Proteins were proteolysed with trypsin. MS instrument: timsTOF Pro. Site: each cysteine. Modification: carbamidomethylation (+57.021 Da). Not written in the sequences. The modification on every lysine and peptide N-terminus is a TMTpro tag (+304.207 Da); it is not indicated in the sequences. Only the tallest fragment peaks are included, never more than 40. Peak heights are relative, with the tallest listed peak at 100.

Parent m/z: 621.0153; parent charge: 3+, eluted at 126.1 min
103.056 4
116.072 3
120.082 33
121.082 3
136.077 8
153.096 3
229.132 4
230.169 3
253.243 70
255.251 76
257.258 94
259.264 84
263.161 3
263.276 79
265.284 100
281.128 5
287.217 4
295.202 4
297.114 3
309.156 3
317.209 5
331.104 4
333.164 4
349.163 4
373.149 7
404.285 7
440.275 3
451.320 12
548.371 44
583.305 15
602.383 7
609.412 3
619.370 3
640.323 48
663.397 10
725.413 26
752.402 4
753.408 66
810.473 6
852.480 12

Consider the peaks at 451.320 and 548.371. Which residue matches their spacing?
gap=97.051; residue=proline (P); residue mass=97.053

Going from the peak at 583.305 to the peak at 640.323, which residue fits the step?
Gap: 57.018 | Match: glycine (G) | Residue mass: 57.021

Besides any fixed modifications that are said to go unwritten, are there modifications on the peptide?
None.

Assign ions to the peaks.
120.082: imm F
136.077: imm Y
440.275: a1
451.320: y1
548.371: y2
583.305: b2
640.323: b3
663.397: y3
725.413: a4
753.408: b4
810.473: y4
852.480: b5

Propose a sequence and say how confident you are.
1. YDGLVAQFDPK: 99%

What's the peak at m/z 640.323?
The peak at m/z 640.323 belongs to b3, i.e. the first 3 residues (YDG), charge 1+.

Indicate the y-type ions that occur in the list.
y1, y2, y3 and y4.

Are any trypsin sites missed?
It has none.